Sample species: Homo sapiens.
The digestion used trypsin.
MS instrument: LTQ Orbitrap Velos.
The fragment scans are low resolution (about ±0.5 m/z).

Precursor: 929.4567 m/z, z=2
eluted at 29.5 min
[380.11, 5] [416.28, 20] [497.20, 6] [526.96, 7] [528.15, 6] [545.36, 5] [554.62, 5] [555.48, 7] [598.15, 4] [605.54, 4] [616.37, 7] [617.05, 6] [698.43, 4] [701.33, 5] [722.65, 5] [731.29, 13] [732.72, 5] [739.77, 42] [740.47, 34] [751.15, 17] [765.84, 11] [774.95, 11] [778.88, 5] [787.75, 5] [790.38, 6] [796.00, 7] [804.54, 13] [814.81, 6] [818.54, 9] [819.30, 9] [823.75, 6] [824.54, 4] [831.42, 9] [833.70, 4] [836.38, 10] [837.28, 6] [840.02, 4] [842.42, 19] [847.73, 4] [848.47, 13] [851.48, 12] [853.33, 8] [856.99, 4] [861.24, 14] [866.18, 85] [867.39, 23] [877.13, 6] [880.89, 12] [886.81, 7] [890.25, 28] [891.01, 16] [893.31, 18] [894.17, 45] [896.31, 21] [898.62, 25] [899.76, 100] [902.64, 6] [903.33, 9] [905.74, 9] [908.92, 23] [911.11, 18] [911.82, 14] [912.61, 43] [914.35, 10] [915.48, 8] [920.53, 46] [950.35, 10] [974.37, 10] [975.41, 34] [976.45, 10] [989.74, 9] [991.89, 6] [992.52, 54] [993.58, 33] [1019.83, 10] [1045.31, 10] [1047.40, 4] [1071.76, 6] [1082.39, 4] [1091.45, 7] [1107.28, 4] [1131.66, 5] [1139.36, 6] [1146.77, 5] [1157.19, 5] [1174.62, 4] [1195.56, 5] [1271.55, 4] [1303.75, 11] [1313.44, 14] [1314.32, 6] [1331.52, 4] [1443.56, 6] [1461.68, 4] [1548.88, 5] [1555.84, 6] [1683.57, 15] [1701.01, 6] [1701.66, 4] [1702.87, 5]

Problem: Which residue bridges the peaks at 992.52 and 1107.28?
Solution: The difference is 114.76, which corresponds to aspartate (D), residue mass 115.03.

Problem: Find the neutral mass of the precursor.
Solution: 1856.899 Da, i.e. (m/z − 1.00728) × 2.

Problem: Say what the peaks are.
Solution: 416.28 [y3] | 701.33 [y5] | 992.52 [y7] | 1107.28 [y8] | 1331.52 [y10] | 739.77 [y11^2+] | 804.54 [y12^2+] | 861.24 [y13^2+] | 380.11 [b3] | 751.15 [b6] | 866.18 [b7] | 1157.19 [b9] | 1313.44 [b10] | 1683.57 [b13] | 842.42 [b13^2+] | 974.37 [y7-H2O] | 1139.36 [b9-H2O] | 920.53 [p-H2O^2+] | 993.58 [y7 isotope] | 1314.32 [b10 isotope]

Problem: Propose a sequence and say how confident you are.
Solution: HLEFSHDQYRELQR
Estimated probability: 99%

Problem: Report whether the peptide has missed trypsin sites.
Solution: Uncut after R10; total 1.

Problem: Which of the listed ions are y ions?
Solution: y3, y5, y7, y8, y10, y11, y12 and y13.